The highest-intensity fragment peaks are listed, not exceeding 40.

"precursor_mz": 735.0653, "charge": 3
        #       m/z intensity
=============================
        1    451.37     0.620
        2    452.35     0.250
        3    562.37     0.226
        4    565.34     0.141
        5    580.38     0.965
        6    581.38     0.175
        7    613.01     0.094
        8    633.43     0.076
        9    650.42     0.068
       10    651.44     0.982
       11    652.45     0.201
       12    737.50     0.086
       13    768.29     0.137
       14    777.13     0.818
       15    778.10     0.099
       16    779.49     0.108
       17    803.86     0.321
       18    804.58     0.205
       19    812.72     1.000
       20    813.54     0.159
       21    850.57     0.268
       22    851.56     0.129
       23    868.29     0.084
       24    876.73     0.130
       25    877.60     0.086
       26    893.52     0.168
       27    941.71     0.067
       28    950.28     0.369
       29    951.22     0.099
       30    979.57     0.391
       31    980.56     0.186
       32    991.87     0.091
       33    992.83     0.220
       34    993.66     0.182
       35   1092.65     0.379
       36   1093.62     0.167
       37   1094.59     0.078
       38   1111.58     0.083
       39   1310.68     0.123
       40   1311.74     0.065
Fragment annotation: y1 (451.37); y2-H2O (562.37); b2 (565.34); y2 (580.38); y2 iso1 (581.38); y7++ (613.01); y3-H2O (633.43); y3 (651.44); y3 iso1 (652.45); b4 (737.50); b10++ (777.13); y4 (779.49); b11++ (812.72); b5 (850.57); b5 iso1 (851.56); y12++ (876.73); y5 (893.52); b6 (979.57); b6 iso1 (980.56); b7 (1092.65); b7 iso1 (1093.62); y6 (1111.58); b8 (1310.68); b8 iso1 (1311.74)
Interpretation: (+304.21)-FLGDIEIW(+31.99)NQAEK(+304.21)
Chance of being right: 90%
Monoisotopic mass: 2202.1782 Da; Precursor mass error: -1.9 ppm; Share of listed intensity explained: 75%; Bonds covered: 11 of 12; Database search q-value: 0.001; Observed mass: 2202.174 Da; Order not fixed by the main ion series: G3-D4

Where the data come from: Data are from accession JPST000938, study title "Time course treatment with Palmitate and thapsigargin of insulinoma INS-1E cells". The origin of the sample is Rattus rattus. Proteolysis was carried out with trypsin. Recorded with CID fragmentation (instrument: LTQ Orbitrap Velos). Fragment tolerance: 0.5 m/z.